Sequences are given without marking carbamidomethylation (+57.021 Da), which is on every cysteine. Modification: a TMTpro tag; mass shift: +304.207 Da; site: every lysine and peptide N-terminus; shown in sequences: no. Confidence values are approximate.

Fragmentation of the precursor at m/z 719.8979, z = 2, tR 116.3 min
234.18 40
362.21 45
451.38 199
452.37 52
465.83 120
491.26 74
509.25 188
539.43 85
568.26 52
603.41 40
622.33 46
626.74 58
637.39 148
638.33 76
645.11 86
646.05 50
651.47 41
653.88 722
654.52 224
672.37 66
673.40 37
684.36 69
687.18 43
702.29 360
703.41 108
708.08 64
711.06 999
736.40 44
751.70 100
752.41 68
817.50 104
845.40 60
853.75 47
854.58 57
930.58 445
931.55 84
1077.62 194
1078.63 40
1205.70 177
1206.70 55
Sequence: ALDVNIFQTN
Estimated confidence: 0.99
Mods: only the fixed ones
Elemental formula: C58[13C]7H104N14[15N]2O20
Monoisotopic mass: 1437.7788 Da
Mass error: +1.7 ppm
Protein: Protein transport protein Sec31A (Sec31a, Q9Z2Q1)
Protein positions: 127-136
Organism: Rattus norvegicus
Observed mass: 1437.781 Da
Fragment assignments:
- 711.06: p-H2O++
- 930.58: b6
- 1077.62: b7
- 509.25: y4
- 1205.70: b8
- 703.41: b4
- 817.50: b5
- 931.55: b6 13C
- 491.26: y4-H2O
- 1206.70: b8 13C
- 622.33: y5
- 362.21: y3
- 736.40: y6
- 234.18: y2
- 1078.63: b7 13C

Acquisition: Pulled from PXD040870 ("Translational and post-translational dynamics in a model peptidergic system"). Organism: Rattus norvegicus. Proteome and phosphoproteome of rat supraoptic nucleus (neuronal cell bodies) and neurointermediate lobe (axonal terminals) were compared between control rats and rats water-deprived for 48 hours. Samples were TMTpro 16-plex labelled, pooled and fractionated by high pH reversed-phase chromatography before LC-MS/MS. Recorded for this sample: strain: Sprague Dawley; material: supraoptic nucleus (neuronal cell bodies); group: treatments mixed within TMT plex: control and 48 h water deprivation; fraction: 12. The digesting enzyme was trypsin. Acquisition: CID on Orbitrap Fusion Lumos. Low-resolution MS/MS; allow 0.5 m/z on fragment masses.